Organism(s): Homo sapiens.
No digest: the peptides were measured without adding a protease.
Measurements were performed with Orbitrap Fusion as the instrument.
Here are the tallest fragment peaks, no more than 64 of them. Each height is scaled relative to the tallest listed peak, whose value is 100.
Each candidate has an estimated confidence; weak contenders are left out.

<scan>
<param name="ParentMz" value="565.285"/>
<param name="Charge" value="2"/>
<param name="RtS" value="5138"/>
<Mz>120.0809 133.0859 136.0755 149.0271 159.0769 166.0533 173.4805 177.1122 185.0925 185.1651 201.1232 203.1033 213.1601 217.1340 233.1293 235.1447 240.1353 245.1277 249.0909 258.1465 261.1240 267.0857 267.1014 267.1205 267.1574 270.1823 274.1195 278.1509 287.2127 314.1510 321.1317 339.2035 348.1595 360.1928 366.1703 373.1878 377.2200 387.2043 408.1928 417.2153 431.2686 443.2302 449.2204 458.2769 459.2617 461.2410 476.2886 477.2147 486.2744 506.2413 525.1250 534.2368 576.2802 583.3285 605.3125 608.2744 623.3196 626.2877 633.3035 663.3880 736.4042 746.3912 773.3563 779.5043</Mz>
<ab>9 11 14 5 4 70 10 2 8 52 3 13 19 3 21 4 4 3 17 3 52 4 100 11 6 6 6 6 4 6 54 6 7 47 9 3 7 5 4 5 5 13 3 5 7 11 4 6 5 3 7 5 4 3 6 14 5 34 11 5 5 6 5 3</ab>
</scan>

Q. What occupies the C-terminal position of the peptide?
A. That is methionine (M).

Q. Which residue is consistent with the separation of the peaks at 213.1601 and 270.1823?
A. The residue matching the gap of 57.0222 is glycine (G), residue mass 57.0215.

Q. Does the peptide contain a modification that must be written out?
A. Yes: oxidation on M10.

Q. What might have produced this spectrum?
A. VLGSFPYVTM(ox) (prob. 99%)

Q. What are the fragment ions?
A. 120.0809 = immonium F, 136.0755 = immonium Y, 166.0533 = y1, 185.1651 = a2, 201.1232 = int VT, 203.1033 = y2-CH4SO, 213.1601 = b2, 217.1340 = int FP-CO, 233.1293 = int PY-CO, 240.1353 = int LGS-H2O, 245.1277 = int FP, 249.0909 = y2-H2O, 258.1465 = int LGS, 261.1240 = int PY, 267.1014 = y2, 270.1823 = b3, 339.2035 = b4-H2O, 348.1595 = y3-H2O, 360.1928 = int PYV, 366.1703 = y3, 408.1928 = int FPY, 461.2410 = int PYVT, 486.2744 = b5-H2O, 583.3285 = b6-H2O, 608.2744 = y5-H2O, 626.2877 = y5, 746.3912 = b7-H2O, 773.3563 = y6

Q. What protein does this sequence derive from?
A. Translocation protein SEC63 homolog (SEC63, Q9UGP8), residues 438 to 447.